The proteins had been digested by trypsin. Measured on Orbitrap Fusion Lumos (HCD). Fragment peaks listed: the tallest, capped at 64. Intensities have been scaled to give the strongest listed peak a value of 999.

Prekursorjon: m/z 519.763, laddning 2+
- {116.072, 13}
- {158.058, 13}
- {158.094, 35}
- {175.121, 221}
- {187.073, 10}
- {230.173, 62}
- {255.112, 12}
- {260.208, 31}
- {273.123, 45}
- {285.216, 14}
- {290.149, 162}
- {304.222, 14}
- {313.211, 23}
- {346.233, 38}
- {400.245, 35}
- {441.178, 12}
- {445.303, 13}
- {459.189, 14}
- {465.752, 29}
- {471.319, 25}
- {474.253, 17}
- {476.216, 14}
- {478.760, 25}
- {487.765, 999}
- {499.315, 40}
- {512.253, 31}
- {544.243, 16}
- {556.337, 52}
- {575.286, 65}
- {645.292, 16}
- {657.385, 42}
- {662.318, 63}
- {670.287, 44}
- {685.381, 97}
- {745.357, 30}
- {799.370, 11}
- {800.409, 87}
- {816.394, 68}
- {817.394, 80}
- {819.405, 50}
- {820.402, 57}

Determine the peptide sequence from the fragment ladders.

The neutral mass calculated from the precursor m/z 519.763 and charge 2+ is 1037.511 Da.

The y series goes from the C-terminus, and its starting value is water plus a proton (19.018):
y1 175.121: +156.103 = R
y2 290.149: +115.028 = D
y? 476.216: +186.067 = possibly W, or A + D, or E + G
y? 575.286: +99.070 = V
y? 662.318: +87.032 = S
From the final y ion to the full peptide (MH+): 376.20 = M(+15.99) with the terminal +229.16

The steps fix (+229.16)-M(+15.99)SV<gap 186.067>DR, where a mass stands for residues that they leave open.

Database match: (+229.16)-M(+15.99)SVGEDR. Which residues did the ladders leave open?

- GE: calculated 186.064, observed 186.067
The peptide's calculated mass is 1037.501 Da.

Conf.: confident
Fragment annotation: 175.121 (y1) | 290.149 (y2) | 476.216 (y4) | 575.286 (y5) | 662.318 (y6) | 158.094 (y1-NH3) | 273.123 (y2-NH3) | 459.189 (y4-NH3) | 645.292 (y6-NH3) | 400.245 (b2-CH4SO) | 499.315 (b3-CH4SO) | 556.337 (b4-CH4SO) | 685.381 (b5-CH4SO) | 800.409 (b6-CH4SO) | 487.765 (precursor-CH4SO²⁺) | 230.173 (whole tag)